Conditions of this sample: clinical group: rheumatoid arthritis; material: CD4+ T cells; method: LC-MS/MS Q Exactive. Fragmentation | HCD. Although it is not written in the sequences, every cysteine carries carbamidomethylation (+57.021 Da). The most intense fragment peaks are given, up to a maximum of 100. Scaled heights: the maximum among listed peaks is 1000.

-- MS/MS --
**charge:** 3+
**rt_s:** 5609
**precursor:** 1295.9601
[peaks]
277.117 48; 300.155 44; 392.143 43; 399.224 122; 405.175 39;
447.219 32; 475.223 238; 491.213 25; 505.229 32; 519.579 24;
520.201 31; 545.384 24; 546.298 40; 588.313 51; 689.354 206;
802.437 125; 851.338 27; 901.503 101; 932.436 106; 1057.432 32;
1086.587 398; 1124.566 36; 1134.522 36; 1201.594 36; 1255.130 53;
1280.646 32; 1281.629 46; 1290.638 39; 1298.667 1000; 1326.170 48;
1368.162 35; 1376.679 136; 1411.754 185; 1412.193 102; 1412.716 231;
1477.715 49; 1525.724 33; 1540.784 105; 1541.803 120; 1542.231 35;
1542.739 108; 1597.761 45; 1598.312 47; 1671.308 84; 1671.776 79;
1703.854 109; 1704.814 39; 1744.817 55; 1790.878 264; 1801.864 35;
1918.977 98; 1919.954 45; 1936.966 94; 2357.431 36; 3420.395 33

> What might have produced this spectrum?
VALDFEQEMATAASSSSLEKSYELPDGQVITIGNER, probability 0.99

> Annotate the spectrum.
internal FE at 277.12; internal ALD at 300.16; internal DFE at 392.14; b4 at 399.22; internal FEQ at 405.18; internal ALDF at 447.22; y4 at 475.22; internal LDFE at 505.23; internal DFEQ at 520.20; b5 at 546.30; y5 at 588.31; y6 at 689.35; y7 at 802.44; y8 at 901.50; b8 at 932.44; y10 at 1086.59; y20^2+ at 1124.57; b10 at 1134.52; y11 at 1201.59; y23^2+ at 1255.13; y12-H2O at 1280.65; y12-NH3 at 1281.63; y24^2+ at 1290.64; y12 at 1298.67; y25^2+ at 1326.17; y26-NH3^2+ at 1368.16; y26^2+ at 1376.68; y13 at 1411.75; y27^2+ at 1412.19; y28^2+ at 1477.72; y14 at 1540.78; y29^2+ at 1542.23; b29^2+ at 1542.74; y30-NH3^2+ at 1597.76; y15 at 1703.85; y16 at 1790.88; y33^2+ at 1801.86; y17 at 1918.98